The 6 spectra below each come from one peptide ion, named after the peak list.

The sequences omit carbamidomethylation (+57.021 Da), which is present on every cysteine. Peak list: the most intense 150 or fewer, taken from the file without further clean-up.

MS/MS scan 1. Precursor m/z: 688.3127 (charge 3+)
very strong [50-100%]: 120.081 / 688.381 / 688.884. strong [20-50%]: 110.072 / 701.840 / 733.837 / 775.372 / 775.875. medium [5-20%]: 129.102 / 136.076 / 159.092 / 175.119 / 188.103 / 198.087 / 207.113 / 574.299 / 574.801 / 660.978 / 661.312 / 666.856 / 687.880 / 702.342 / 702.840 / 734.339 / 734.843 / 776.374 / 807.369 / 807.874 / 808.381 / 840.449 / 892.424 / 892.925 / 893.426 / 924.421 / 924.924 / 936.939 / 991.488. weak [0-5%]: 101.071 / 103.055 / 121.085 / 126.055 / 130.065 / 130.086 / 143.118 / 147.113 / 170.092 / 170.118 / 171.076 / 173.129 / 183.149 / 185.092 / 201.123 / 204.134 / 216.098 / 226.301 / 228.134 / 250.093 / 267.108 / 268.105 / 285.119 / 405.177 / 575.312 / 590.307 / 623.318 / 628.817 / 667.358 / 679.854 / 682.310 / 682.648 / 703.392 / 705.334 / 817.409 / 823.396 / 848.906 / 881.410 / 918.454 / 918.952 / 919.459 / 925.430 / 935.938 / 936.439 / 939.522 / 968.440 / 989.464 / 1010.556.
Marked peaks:
y8	991.488
y9++ +R	574.299
y11++ +M(ox)D	705.334
y12++ +G	733.837
y13++ +F	807.369
y15++ +SF	924.421
b2 +QS	216.098
y12-CH4SO++	701.840
y13-CH4SO++	775.372
y15-CH4SO++	892.424
b2-H2O	198.087
b3-H2O	285.119
a1	101.071
a2	188.103
precursor-H2O+++	682.310
immonium F	120.081
immonium F isotope	121.085
y9++ isotope	574.801
precursor-H2O+++ isotope	682.648
y12-CH4SO++ isotope	702.342
y12-CH4SO++ 2nd isotope	702.840
y12++ isotope	734.339
y12++ 2nd isotope	734.843
y13-CH4SO++ isotope	775.875
y13-CH4SO++ 2nd isotope	776.374
y13++ isotope	807.874
y13++ 2nd isotope	808.381
y15-CH4SO++ isotope	892.925
y15-CH4SO++ 2nd isotope	893.426
y15++ isotope	924.924
y15++ 2nd isotope	925.430
Hits:
  QSSFFGM(ox)DRPSQLRDEF, probability 0.90
Formula: C89H131N25O30S | Error: -2.5 ppm | Share of listed intensity explained: 49% | Species: Mus musculus | Precursor neutral mass: 2061.916 Da

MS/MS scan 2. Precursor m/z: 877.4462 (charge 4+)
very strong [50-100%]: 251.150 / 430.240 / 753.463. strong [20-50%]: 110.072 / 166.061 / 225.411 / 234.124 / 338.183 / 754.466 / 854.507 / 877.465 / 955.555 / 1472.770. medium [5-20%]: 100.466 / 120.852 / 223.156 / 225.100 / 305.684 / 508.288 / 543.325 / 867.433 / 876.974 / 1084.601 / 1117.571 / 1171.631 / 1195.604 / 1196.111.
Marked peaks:
y4	430.240
y5 +L	543.325
y7 +PL	753.463
y8 +T	854.507
y9 +T	955.555
y10 +E	1084.601
y11 +S	1171.631
y14 +GPF	1472.770
y23++	1195.604
b2 +LH	251.150
b3 +S	338.183
b5 +AV	508.288
b11	1117.571
a2	223.156
int HS	225.100
immonium H	110.072
y7 isotope	754.466
y23++ isotope	1196.111
Hits:
  LHSAVLGQSHSPPVAADHTEGPFSETTPLLPGTR, probability 0.90
Formula: C154H240N44O50 | Error: -0.9 ppm | Share of listed intensity explained: 74% | Species: Mus musculus | Precursor neutral mass: 3505.756 Da

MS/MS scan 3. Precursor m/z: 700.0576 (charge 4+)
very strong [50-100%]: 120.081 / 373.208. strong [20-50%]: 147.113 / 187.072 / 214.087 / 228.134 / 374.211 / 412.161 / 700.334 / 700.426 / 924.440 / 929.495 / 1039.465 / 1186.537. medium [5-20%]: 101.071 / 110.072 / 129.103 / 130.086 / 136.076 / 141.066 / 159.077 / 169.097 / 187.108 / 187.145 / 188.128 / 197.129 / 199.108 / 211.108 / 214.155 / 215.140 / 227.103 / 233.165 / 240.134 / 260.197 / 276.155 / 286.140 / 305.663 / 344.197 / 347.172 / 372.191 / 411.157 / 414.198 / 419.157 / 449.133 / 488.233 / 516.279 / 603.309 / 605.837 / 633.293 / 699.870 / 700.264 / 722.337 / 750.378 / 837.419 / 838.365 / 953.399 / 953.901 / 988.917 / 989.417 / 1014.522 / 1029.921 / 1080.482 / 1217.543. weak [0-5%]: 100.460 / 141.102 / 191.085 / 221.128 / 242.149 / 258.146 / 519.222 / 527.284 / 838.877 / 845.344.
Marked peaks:
y1 +K	147.113
y2 +E	276.155
y3 +P	373.208
y3++	187.108
y4 +D	488.233
y6 +YA	722.337
y10	1080.482
y11 +H	1217.543
y15++	838.365
y17++ +DD	953.399
y18++ +A	988.917
b2 +AD	187.072
b3 +V	286.140
b4 +Q	414.198
b5 +L	527.284
y1-H2O	129.103
y1-NH3	130.086
b19-NH3++	1029.921
a2	159.077
a3	258.146
int PE-CO	199.108
int QL-CO	214.155
int PE	227.103
int VQ	228.134
int QL	242.149
int M(ox)ADD	449.133
immonium Q	101.071
immonium H	110.072
immonium F	120.081
immonium Y	136.076
y3 isotope	374.211
y17++ isotope	953.901
y18++ isotope	989.417
Hits:
  ADVQLFM(ox)ADDAYSHHSGVDYADPEK, probability 0.99
Formula: C121H173N31O44S | Error: +1.4 ppm | Share of listed intensity explained: 54% | Precursor neutral mass: 2796.201 Da

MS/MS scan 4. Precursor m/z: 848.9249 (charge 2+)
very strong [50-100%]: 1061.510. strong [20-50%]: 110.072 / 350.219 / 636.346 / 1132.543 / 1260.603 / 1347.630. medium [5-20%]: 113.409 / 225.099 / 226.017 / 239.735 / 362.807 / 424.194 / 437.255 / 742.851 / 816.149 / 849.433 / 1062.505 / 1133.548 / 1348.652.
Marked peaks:
y9	1061.510
y10 +A	1132.543
y11 +Q	1260.603
y12 +S	1347.630
y13++ +H	742.851
b3 +VLH	350.219
b4 +S	437.255
b6 +QA	636.346
int HS	225.099
int HSQA	424.194
immonium H	110.072
y9 isotope	1062.505
y10 isotope	1133.548
Hits:
  VLHSQAPQSSMQEVR, probability 0.90
Formula: C70H117N23O24S | Error: -0.6 ppm | Share of listed intensity explained: 79% | Species: Mus musculus | Precursor neutral mass: 1695.835 Da

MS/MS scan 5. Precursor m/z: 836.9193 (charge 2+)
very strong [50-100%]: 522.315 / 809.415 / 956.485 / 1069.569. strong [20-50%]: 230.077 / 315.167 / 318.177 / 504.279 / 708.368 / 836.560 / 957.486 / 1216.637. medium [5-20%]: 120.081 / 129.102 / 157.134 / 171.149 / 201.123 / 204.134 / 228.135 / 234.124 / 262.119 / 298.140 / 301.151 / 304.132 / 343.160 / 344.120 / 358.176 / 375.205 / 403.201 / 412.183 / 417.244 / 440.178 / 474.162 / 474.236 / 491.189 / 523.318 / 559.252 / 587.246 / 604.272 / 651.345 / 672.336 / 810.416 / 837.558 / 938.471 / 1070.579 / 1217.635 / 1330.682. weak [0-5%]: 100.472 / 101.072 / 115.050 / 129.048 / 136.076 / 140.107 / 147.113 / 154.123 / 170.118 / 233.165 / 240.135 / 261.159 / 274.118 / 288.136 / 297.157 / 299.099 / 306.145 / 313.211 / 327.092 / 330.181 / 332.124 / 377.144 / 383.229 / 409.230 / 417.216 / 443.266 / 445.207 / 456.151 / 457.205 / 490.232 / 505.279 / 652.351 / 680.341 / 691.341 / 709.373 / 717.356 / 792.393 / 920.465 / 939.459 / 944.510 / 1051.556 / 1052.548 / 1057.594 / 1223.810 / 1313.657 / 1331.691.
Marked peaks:
y1 +K	147.113
y2 +G	204.134
y3 +N	318.177
y4 +V	417.244
y5 +S	504.279
y6 +F	651.345
y7 +G	708.368
y8 +T	809.415
y9 +F	956.485
y10 +L	1069.569
y11 +F	1216.637
y12 +N	1330.682
b2 +GG	115.050
b3 +D	230.077
b4 +I	343.160
b5 +N	457.205
b6 +F	604.272
b7 +L	717.356
y1-H2O	129.102
y3-NH3	301.151
y7-NH3	691.341
y8-NH3	792.393
y9-H2O	938.471
y9-NH3	939.459
y10-H2O	1051.556
y10-NH3	1052.548
y12-NH3	1313.657
b5-NH3	440.178
b6-NH3	587.246
a4	315.167
int IN	228.135
int FL-CO	233.165
int NF-CO	234.124
int FL	261.159
int NF	262.119
int FTG-H2O	288.136
int FTG	306.145
int INF	375.205
int DINF	490.232
immonium F	120.081
y5 isotope	505.279
y6 isotope	652.351
y7 isotope	709.373
y8 isotope	810.416
y9 isotope	957.486
y10 isotope	1070.579
y11 isotope	1217.635
y12 isotope	1331.691
Hits:
  GGDINFLFTGFSVNGK, probability 0.99
Formula: C77H113N19O23 | Error: -1.0 ppm | Share of listed intensity explained: 66% | Species: Mus musculus | Precursor neutral mass: 1671.824 Da

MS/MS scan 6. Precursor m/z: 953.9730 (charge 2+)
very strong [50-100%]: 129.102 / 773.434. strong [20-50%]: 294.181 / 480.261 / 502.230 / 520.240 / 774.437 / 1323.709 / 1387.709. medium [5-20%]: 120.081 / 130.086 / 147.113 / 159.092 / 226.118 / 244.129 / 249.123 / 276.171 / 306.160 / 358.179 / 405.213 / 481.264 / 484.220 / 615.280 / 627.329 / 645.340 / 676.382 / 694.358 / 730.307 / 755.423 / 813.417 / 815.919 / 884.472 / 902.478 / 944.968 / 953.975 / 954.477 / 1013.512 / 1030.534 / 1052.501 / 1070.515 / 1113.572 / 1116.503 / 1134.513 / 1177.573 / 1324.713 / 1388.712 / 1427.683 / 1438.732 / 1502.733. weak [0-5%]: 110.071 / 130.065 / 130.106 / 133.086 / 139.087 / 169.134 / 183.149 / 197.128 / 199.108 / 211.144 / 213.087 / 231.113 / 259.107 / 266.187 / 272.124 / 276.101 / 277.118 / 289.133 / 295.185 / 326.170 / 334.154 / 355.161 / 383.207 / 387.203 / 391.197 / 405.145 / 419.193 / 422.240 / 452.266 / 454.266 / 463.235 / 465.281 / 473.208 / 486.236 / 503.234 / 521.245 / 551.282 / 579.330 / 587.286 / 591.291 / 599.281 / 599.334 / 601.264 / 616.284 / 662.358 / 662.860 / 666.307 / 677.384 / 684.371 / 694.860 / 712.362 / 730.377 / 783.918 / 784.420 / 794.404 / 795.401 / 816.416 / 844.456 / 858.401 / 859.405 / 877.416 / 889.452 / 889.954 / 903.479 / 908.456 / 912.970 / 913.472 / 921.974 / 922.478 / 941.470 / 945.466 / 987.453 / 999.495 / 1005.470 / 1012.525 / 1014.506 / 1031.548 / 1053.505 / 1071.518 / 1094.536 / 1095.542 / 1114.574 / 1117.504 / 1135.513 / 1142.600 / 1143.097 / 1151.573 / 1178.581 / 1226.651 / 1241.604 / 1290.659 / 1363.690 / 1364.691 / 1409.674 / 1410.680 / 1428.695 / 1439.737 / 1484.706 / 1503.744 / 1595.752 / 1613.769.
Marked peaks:
y1 +K	147.113
y2 +F	294.181
y3 +W	480.261
y4 +V	579.330
y5 +P	676.382
y6 +P	773.434
y7 +E	902.478
y8 +Q	1030.534
y9 +M(ox)	1177.573
y10 +L	1290.659
y11 +P	1387.709
y11++	694.358
y12 +D	1502.733
y13++ +K	815.919
y14++ +F	889.452
b2 +EF	277.118
b3 +K	405.213
b4 +D	520.240
b6 +PL	730.377
b7 +M(ox)	877.416
b8 +Q	1005.470
b9 +E	1134.513
b12 +PPV	1427.683
b13 +W	1613.769
y1-H2O	129.102
y1-NH3	130.086
y2-H2O	276.171
y3-NH3	463.235
y7-H2O	884.472
y8-H2O	1012.525
y8-NH3	1013.512
y9-CH4SO	1113.572
y10-CH4SO	1226.651
y11-CH4SO	1323.709
y11-CH4SO++	662.358
y12-CH4SO	1438.732
y13-CH4SO++	783.918
b2-H2O	259.107
b3-H2O	387.203
b4-H2O	502.230
b5-H2O	599.281
b6-H2O	712.362
b7-CH4SO	813.417
b8-CH4SO	941.470
b8-H2O	987.453
b9-CH4SO	1070.515
b9-H2O	1116.503
b12-CH4SO	1363.690
b12-H2O	1409.674
b13-H2O	1595.752
a2	249.123
precursor-CH4SO++	921.974
precursor-H2O++	944.968
precursor++	953.975
int PV-CO	169.134
int PL-CO	183.149
int PV	197.128
int PL	211.144
int DP	213.087
int KD	244.129
int M(ox)Q	276.101
int WF-CO	306.160
int DPL	326.170
int WF	334.154
int QEP	355.161
int PLM(ox)	358.179
int PVW	383.207
int FKD	391.197
int M(ox)QE	405.145
int KDPL	454.266
int DPLM(ox)	473.208
int PLM(ox)Q	486.236
int PLM(ox)QE	615.280
int PPVWF	627.329
immonium F	120.081
immonium W	159.092
y1-H2O isotope	130.106
y2 isotope	295.185
y3 isotope	481.264
b4-H2O isotope	503.234
b4 isotope	521.245
int PLM(ox)QE isotope	616.284
y11-CH4SO++ isotope	662.860
y5 isotope	677.384
y11++ isotope	694.860
y6 isotope	774.437
y13-CH4SO++ isotope	784.420
y13++ isotope	816.416
y14++ isotope	889.954
y7 isotope	903.479
precursor-CH4SO++ isotope	922.478
precursor-H2O++ isotope	945.466
precursor++ isotope	954.477
b9-CH4SO isotope	1071.518
y9-CH4SO isotope	1114.574
b9-H2O isotope	1117.504
b9 isotope	1135.513
y9 isotope	1178.581
y11-CH4SO isotope	1324.713
b12-CH4SO isotope	1364.691
y11 isotope	1388.712
b12-H2O isotope	1410.680
b12 isotope	1428.695
y12-CH4SO isotope	1439.737
y12 isotope	1503.744
Hits:
  EFKDPLM(ox)QEPPVWFK, probability 0.99
Formula: C91H131N19O24S | Error: -1.1 ppm | Share of listed intensity explained: 86% | Species: Mus musculus | Precursor neutral mass: 1905.931 Da

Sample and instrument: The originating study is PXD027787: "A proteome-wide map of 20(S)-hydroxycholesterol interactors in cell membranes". Sample source (organism): Mus musculus. The digesting enzyme was trypsin. These are HCD spectra.